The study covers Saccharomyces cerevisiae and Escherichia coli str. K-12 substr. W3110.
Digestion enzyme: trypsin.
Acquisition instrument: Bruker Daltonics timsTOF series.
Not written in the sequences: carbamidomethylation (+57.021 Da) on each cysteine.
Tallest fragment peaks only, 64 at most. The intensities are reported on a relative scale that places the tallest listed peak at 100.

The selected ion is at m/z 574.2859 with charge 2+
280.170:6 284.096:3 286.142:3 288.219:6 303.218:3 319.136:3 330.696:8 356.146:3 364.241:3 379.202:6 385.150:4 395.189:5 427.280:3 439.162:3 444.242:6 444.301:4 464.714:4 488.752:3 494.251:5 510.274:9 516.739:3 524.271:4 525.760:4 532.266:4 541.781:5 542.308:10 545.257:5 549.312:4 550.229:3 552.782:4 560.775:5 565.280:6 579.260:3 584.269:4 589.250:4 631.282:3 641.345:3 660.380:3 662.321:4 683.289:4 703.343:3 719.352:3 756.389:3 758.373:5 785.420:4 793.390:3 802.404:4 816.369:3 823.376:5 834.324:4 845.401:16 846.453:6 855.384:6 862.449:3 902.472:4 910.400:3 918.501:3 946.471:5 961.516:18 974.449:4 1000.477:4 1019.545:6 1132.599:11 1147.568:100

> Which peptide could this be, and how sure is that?
GEVSDTDIRR [very strong, 98%]

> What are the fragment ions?
286.142: b3+
330.696: y5++
379.202: y6-H2O++
427.280: y3-NH3+
444.301: y3+
542.308: y4-NH3+
565.280: precursor-H2O++
589.250: b6+
660.380: y5+
758.373: y6-NH3+
845.401: y7-NH3+
862.449: y7+
961.516: y8+

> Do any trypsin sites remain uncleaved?
1, C-terminal to R9.

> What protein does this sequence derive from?
Uronate isomerase (uxaC, Q8XAI7, Escherichia coli), residues 205 to 214.